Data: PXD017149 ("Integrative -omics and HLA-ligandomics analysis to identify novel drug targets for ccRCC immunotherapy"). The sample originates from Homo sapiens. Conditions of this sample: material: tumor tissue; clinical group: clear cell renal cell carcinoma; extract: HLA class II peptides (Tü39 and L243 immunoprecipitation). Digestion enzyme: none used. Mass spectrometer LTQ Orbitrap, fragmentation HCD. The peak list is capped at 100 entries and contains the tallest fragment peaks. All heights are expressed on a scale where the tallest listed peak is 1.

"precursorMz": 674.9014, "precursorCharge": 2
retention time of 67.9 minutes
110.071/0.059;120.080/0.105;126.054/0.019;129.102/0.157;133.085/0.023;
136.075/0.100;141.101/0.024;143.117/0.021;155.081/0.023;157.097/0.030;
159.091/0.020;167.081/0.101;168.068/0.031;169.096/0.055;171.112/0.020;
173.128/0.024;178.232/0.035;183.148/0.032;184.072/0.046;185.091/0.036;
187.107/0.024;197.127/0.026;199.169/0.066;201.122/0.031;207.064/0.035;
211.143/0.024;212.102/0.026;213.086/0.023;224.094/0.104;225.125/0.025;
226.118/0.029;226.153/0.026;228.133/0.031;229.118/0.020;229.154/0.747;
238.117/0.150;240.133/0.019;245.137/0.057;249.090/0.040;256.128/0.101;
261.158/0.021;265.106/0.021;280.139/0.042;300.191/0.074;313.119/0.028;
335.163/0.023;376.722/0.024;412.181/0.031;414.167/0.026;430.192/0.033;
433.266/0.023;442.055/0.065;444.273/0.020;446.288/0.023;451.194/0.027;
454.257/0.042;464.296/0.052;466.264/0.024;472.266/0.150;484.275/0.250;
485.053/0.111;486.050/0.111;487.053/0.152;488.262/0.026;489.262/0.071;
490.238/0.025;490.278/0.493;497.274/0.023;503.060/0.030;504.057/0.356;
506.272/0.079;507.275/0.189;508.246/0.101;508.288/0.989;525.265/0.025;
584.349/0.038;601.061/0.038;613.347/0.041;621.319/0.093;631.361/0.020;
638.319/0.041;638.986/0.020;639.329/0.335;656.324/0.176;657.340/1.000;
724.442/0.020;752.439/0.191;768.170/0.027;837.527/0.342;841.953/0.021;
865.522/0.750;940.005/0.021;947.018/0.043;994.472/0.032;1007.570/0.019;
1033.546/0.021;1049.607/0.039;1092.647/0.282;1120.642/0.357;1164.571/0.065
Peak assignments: y2 +PL = 229.154; y3 +A = 300.191; y5 +PS = 484.275; b2 +GL = 171.112; b6 = 584.349; b8 +PA = 752.439; b8++ = 376.722; b9 +I = 865.522; b9++ = 433.266; b11 +PS = 1049.607; b12 +A = 1120.642; y2-H2O = 211.143; y5-H2O = 466.264; a2 = 143.117; a8 = 724.442; a9 = 837.527; a12 = 1092.647; internal SPA-H2O = 238.117; internal SPA = 256.128
Proposed sequence: GLRAVSPAIPSAPL
ID confidence: 0.90
Also possible: none found
Mods: none; Molecular formula: C61H105N17O17; Monoisotopic mass: 1347.7874 Da; Precursor mass error: +0.6 ppm; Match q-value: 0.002; From protein: E3 ubiquitin-protein ligase MGRN1 (MGRN1, O60291); Protein positions: 397-410; Protein's organism: Homo sapiens; Observed mass: 1347.788 Da; Stretches of unproven order: G1-L2, R3-S6, P7-A8, P10-S11, P13-L14